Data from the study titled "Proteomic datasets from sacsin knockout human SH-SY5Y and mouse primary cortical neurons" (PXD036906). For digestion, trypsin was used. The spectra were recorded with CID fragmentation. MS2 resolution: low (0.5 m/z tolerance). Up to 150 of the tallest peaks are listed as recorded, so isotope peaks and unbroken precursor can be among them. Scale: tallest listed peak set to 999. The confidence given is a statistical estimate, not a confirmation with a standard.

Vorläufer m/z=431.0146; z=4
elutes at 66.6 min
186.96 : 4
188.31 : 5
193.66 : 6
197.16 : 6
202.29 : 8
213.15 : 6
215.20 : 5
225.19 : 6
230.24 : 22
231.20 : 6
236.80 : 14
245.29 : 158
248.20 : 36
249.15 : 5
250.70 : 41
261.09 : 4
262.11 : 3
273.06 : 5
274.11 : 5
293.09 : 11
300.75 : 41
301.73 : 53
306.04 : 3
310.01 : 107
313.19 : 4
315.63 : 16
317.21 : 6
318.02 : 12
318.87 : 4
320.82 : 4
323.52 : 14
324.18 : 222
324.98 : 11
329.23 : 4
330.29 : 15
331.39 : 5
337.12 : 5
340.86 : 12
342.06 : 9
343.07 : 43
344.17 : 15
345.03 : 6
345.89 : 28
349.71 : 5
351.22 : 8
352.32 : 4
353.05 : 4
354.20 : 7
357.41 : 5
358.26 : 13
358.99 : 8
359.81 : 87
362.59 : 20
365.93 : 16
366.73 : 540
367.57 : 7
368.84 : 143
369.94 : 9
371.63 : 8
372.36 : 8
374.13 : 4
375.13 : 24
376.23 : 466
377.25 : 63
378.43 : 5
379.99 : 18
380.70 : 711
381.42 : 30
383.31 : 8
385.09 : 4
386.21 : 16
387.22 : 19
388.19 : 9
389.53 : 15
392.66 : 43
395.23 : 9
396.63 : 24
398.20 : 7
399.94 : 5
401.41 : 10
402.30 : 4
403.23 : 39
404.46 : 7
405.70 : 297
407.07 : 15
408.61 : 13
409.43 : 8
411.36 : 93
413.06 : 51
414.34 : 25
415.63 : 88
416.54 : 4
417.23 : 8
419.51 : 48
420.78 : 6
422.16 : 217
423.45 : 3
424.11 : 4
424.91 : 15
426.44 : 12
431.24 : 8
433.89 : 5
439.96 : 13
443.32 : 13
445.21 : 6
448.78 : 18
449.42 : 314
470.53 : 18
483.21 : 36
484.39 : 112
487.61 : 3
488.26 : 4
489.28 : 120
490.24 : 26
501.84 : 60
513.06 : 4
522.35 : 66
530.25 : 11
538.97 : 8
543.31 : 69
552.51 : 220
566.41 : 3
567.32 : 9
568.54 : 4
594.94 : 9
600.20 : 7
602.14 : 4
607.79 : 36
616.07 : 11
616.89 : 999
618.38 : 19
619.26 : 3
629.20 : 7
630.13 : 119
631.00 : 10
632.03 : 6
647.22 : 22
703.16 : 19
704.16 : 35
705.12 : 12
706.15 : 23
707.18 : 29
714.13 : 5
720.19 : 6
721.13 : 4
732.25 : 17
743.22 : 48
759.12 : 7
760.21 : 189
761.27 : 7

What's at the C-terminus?
Lysine, K.

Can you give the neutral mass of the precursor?
Subtract 1.00728 from the m/z and multiply the result by 4: 1720.029 Da.

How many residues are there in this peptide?
Residue count: 10.

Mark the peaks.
{"245.29": "y2++", "310.01": "y3++", "324.18": "b3++", "376.23": "y1+", "377.25": "y1+ isotope", "380.70": "b4++", "483.21": "b2-NH3+", "489.28": "y2+", "490.24": "y2+ isotope", "501.84": "b6++", "552.51": "b7++", "616.89": "b8++", "647.22": "b3+", "760.21": "b4+", "761.27": "b4+ isotope"}

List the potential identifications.
(+229.16)-RNFLELTELK(+229.16)
Estimated confidence: confident

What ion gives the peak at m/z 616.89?
m/z 616.89 corresponds to b8++, i.e. the first 8 residues (RNFLELTE), charge 2+.

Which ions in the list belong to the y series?
y1, y2 and y3.

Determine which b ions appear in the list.
b3, b4, b6, b7 and b8.